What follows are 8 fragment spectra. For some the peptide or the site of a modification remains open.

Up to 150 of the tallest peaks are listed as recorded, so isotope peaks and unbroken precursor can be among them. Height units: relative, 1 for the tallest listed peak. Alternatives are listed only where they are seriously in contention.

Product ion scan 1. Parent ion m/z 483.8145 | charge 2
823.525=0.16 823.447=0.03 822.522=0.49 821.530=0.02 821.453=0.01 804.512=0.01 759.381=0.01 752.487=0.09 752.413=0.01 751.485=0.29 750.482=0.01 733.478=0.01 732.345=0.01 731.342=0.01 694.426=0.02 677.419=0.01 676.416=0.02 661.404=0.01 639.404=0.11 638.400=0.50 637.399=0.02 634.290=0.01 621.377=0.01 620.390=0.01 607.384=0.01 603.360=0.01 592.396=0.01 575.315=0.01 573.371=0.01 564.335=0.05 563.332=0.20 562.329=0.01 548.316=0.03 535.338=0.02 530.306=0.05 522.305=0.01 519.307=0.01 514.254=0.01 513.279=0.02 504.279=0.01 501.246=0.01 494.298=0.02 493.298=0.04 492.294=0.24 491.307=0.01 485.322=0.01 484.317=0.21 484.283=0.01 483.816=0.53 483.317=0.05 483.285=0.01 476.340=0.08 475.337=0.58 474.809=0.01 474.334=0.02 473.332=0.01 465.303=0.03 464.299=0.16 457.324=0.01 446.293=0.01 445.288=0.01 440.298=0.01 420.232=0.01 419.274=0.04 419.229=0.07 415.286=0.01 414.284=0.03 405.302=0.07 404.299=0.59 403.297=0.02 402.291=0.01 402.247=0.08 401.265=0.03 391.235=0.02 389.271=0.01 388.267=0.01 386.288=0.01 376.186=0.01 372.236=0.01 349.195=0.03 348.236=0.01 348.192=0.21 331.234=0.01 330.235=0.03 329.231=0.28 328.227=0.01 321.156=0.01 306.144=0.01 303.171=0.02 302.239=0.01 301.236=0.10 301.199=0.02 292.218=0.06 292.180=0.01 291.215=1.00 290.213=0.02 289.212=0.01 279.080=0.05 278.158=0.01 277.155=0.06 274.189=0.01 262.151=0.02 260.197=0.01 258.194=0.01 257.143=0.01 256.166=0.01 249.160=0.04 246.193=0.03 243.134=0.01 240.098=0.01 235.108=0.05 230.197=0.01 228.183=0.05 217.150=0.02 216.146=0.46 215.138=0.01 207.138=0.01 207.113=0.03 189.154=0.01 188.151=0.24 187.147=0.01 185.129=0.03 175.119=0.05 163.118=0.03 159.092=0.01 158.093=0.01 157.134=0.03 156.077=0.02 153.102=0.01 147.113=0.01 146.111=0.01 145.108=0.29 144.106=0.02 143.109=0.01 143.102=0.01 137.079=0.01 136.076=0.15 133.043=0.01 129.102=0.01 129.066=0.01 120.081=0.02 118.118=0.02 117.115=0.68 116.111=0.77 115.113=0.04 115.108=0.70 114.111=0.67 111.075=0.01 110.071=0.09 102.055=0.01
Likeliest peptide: no reliable match
Measured neutral mass: 965.614 Da

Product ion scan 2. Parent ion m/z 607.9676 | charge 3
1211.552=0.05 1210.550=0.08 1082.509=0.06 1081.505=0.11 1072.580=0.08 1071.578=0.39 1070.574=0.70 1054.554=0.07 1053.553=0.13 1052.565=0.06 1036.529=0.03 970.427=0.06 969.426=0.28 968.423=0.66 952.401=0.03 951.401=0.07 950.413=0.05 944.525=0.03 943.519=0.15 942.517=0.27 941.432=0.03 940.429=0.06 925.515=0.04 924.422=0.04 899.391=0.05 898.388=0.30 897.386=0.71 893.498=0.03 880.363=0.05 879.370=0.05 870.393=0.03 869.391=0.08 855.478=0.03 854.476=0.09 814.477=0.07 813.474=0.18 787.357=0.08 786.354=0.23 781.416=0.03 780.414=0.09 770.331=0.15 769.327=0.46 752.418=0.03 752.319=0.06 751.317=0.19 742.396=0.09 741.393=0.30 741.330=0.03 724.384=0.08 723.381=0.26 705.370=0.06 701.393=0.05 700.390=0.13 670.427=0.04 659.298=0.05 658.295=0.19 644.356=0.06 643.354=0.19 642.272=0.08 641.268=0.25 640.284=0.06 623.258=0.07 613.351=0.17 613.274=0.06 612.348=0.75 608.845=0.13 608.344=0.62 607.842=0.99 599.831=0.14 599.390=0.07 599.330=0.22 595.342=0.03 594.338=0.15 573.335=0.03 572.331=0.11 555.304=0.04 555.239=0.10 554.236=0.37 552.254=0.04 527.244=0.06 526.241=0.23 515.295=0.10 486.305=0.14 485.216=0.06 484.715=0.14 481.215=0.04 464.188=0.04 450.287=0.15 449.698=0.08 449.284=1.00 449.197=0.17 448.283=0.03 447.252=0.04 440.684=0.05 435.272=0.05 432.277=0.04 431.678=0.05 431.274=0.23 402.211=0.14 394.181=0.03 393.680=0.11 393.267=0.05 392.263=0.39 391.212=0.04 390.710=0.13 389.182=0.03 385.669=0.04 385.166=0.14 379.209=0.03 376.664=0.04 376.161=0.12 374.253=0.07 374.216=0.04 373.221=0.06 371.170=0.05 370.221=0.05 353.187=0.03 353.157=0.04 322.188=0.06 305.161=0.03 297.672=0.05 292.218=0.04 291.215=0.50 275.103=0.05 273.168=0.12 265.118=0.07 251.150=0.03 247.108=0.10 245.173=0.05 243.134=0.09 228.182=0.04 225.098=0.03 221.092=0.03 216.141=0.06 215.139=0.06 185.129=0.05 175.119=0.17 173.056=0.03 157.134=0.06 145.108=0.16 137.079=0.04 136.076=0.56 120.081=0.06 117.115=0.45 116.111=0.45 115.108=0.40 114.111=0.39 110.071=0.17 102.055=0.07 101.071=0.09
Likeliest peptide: unidentified
Measured neutral mass: 1820.881 Da

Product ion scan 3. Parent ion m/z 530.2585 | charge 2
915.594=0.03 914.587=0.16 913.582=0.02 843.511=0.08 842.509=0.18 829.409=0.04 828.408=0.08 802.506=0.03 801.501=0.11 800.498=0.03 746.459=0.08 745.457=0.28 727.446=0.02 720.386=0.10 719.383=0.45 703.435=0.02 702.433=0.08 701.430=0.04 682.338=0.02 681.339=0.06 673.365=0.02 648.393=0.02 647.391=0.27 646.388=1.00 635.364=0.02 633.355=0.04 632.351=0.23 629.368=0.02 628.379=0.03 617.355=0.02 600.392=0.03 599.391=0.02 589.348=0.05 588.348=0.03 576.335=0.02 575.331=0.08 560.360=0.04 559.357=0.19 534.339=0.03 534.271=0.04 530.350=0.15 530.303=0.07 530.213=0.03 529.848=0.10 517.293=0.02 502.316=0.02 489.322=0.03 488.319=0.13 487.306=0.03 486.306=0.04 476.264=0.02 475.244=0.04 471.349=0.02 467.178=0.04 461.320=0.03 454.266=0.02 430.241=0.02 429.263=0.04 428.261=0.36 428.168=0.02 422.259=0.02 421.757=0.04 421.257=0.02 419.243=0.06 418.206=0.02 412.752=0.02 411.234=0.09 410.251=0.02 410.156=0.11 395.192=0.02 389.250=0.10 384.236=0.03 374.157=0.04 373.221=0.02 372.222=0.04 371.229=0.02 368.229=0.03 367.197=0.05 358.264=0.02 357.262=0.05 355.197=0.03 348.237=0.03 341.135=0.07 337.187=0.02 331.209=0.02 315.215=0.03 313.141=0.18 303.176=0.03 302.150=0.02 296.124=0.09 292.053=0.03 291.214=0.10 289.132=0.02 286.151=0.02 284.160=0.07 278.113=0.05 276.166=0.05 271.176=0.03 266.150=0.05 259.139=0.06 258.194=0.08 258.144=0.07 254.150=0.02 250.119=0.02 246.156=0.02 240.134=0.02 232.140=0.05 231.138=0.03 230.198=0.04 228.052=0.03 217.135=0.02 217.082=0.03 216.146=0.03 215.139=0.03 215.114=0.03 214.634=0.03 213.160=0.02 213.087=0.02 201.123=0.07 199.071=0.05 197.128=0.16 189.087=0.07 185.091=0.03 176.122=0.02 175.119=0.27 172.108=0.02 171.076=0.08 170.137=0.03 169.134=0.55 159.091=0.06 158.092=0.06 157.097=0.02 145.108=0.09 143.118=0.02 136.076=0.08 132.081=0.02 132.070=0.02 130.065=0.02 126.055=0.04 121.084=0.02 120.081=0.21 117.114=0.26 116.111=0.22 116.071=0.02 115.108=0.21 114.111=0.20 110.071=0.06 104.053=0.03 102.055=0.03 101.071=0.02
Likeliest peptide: unidentified
Measured neutral mass: 1058.502 Da

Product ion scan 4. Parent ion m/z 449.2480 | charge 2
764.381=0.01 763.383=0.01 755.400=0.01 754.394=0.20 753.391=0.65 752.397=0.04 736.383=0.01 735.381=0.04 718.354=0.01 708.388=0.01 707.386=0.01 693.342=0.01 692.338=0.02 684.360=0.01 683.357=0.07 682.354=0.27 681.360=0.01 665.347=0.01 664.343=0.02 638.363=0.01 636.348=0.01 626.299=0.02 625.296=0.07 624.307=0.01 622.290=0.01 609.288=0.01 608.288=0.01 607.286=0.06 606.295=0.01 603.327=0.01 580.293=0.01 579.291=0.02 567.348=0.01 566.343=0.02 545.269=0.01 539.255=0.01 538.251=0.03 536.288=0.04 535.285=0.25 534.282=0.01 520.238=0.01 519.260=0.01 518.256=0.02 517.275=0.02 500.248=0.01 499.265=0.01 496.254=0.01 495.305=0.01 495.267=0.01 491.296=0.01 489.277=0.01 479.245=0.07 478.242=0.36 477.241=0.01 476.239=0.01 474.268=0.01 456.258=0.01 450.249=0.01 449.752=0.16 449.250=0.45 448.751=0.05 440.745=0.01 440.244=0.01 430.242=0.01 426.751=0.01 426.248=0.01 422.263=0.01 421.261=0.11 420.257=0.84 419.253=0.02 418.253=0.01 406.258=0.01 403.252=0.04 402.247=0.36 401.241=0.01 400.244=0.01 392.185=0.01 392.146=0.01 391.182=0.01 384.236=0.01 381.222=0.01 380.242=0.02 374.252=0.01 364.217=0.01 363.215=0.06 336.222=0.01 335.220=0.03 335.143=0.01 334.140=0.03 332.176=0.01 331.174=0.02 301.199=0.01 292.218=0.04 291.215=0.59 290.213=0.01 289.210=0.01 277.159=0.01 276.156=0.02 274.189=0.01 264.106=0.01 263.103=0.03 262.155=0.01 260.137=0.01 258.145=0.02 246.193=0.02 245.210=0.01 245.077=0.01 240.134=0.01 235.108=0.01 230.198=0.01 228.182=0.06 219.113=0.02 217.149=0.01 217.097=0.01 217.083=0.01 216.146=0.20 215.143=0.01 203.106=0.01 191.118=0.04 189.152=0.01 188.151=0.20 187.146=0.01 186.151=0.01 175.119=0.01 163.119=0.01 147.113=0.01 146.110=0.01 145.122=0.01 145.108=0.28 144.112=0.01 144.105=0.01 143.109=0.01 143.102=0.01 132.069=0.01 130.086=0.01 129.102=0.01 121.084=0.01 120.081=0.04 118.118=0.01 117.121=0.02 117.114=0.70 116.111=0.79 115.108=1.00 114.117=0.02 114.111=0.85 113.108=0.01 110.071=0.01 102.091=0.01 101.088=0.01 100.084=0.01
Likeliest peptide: unknown
Measured neutral mass: 896.481 Da

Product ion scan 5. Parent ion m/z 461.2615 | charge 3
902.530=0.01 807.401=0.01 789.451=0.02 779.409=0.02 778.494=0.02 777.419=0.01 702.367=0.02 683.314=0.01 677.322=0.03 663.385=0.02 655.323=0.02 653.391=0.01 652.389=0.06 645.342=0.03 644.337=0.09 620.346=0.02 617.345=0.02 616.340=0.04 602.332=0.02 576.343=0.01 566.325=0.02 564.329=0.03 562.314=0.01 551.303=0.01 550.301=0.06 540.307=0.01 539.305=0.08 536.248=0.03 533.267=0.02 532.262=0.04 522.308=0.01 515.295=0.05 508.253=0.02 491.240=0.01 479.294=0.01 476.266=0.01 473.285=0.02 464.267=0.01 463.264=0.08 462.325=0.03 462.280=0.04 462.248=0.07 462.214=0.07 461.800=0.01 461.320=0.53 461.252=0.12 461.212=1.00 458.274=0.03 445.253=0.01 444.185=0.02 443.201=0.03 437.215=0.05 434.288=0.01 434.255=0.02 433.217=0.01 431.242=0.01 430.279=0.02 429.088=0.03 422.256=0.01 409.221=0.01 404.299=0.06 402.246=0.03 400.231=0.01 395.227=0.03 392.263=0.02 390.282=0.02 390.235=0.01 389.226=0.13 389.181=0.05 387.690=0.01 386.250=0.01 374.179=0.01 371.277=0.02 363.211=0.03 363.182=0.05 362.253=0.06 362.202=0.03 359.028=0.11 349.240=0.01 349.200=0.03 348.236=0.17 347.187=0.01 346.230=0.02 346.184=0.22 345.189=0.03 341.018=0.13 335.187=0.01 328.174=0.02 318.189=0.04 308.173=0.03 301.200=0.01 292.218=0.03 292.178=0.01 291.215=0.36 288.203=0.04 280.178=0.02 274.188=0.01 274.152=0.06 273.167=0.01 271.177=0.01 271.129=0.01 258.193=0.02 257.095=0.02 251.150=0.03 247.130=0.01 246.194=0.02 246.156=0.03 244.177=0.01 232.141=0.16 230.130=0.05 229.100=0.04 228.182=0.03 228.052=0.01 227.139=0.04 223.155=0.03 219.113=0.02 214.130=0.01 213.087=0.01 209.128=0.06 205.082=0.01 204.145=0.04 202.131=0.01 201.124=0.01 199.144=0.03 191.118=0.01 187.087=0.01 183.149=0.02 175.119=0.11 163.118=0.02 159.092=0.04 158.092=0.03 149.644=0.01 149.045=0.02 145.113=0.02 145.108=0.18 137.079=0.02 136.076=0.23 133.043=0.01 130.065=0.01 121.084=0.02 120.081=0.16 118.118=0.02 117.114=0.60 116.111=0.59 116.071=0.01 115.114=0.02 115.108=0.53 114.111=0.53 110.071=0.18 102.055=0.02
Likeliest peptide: [+144.1021]-EYILVEEAK[+144.1021], medium
Measured neutral mass: 1380.763 Da
Marked peaks: y1 at 291.215, y2 at 362.253, b1 at 274.152, b2 at 437.215, b3 at 550.301, b4 at 663.385, y1-NH3 at 274.188, y3-H2O at 473.285, y4-H2O at 602.332, a1 at 246.156, a2 at 409.221, a3 at 522.308, imm. E at 102.055, imm. Y at 136.076, intact tag at 145.108, reporter ion at 114.111, reporter ion at 115.108, reporter ion at 115.114, reporter ion at 116.111, reporter ion at 117.114, reporter ion iso1 at 118.118, imm. Y iso1 at 137.079, y1 iso1 at 292.218, b3 iso1 at 551.303

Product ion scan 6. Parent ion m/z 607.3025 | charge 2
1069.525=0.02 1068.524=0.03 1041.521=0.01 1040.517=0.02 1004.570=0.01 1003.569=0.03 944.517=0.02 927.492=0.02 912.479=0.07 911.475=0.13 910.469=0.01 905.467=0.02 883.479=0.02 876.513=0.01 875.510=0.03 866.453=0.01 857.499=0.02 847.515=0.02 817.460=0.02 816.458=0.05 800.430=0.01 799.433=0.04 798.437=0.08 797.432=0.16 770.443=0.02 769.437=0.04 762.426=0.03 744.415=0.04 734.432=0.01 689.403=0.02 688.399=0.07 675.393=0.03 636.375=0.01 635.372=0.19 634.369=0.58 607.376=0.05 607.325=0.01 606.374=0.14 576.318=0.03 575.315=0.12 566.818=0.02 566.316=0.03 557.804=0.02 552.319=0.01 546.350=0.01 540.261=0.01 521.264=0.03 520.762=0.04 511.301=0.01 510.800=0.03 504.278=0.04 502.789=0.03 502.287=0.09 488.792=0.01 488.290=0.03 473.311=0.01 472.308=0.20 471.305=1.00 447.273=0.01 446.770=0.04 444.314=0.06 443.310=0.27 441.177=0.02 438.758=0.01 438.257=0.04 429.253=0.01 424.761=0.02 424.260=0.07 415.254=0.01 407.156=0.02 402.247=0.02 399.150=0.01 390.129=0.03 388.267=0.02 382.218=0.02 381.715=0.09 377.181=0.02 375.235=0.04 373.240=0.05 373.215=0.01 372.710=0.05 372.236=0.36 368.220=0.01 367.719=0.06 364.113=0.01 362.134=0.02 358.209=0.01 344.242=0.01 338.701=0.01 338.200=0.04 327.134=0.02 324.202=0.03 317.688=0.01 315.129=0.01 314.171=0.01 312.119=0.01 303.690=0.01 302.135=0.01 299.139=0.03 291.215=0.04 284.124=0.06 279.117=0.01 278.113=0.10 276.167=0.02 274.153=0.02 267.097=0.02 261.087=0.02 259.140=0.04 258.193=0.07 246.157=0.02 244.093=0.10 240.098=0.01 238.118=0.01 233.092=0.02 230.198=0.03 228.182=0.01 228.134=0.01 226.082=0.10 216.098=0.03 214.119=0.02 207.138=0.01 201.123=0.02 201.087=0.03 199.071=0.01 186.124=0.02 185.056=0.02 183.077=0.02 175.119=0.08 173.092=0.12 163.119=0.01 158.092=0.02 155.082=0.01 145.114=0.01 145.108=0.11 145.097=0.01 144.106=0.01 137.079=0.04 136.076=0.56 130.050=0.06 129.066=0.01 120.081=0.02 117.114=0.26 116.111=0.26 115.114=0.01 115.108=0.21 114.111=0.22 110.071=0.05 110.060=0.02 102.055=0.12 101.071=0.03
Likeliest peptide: not identified
Measured neutral mass: 1212.590 Da

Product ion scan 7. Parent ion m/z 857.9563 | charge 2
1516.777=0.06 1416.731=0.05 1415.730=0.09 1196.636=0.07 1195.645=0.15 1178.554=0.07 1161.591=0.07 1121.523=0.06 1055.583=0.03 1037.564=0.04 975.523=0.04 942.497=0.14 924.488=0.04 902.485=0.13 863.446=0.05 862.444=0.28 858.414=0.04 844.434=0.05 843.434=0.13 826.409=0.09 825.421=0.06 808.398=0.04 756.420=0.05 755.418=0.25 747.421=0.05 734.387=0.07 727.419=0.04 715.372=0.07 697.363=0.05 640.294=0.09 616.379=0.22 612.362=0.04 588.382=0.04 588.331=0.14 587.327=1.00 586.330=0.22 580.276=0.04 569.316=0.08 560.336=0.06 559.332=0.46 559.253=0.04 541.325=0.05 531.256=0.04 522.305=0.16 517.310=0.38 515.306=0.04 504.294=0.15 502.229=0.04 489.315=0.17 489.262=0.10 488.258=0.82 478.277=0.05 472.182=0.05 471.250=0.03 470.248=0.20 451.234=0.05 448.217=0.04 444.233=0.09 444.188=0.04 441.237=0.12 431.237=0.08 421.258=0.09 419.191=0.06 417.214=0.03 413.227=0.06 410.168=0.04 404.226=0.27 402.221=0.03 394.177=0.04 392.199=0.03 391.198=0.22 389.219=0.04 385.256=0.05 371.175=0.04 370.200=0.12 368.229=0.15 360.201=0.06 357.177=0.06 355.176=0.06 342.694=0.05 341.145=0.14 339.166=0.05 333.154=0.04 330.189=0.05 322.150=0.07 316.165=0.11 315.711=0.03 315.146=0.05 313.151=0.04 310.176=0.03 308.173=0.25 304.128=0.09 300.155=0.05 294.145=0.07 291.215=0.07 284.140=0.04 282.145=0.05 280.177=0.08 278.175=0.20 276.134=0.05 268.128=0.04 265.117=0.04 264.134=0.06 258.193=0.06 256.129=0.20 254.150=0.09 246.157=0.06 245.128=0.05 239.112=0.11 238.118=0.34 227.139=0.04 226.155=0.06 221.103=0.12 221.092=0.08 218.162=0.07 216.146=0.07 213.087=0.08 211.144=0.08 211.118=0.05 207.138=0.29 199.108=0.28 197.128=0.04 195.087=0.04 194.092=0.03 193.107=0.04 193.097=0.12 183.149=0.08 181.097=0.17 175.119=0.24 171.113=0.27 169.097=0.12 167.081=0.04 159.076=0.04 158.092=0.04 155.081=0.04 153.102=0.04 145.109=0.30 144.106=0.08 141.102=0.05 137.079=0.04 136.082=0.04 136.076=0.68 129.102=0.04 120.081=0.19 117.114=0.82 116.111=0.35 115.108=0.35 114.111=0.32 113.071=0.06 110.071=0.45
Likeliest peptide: no confident match
Measured neutral mass: 1713.898 Da

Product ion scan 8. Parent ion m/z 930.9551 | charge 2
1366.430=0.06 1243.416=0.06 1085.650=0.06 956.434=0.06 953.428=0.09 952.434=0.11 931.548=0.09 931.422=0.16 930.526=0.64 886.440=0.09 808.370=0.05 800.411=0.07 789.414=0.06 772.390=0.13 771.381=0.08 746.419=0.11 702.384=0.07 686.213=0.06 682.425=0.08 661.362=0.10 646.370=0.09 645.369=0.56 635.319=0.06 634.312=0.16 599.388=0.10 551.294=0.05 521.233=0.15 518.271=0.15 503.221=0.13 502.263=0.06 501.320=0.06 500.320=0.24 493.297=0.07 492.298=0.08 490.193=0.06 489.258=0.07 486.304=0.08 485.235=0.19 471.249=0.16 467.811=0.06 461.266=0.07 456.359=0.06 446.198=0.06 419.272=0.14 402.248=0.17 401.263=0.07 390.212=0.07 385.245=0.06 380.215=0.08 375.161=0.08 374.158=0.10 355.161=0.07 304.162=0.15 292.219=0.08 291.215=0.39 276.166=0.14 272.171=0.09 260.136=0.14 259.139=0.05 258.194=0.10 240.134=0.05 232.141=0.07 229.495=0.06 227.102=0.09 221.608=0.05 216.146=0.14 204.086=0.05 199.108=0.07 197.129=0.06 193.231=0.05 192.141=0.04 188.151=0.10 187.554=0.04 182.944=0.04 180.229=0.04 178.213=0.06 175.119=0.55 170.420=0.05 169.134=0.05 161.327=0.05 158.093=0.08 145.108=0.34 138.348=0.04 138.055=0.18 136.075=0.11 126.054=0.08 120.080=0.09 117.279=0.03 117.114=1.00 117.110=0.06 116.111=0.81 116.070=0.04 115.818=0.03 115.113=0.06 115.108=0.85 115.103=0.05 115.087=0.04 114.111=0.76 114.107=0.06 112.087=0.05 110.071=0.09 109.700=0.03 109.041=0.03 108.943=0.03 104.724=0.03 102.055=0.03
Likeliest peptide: [+144.1021]-DSSSLSSYTSGVLEER, fairly high
Modified residues: an iTRAQ 4-plex tag on the N-terminus
Precursor mass error: +4.6 ppm
Measured neutral mass: 1859.896 Da
Marked peaks: y1 at 175.119, y2 at 304.162, y5 at 645.369, y6 at 702.384, y7 at 789.414, b1 at 260.136, b4 at 521.233, b5 at 634.312, b7 at 808.370, y1-NH3 at 158.093, y7-NH3 at 772.390, b4-H2O at 503.221, a1 at 232.141, int. VLEE at 471.249, imm. E at 102.055, imm. R-NH3 at 112.087, imm. Y at 136.075, intact tag at 145.108, reporter ion at 114.107, reporter ion at 114.111, reporter ion at 115.103, reporter ion at 115.108, reporter ion at 115.113, reporter ion at 116.111, reporter ion at 117.110, reporter ion at 117.114, b5 iso1 at 635.319, y5 iso1 at 646.370

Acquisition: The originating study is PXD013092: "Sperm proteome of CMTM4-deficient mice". The sample was prepared from Mus musculus. Cmtm4 knockout mice made by CRISPR-Cas9 show male infertility. Sperm proteins from pooled knockout and wild-type mice were compared by iTRAQ-labelled quantitative proteomics. The protein sample was treated with trypsin for digestion. MS used: Q Exactive.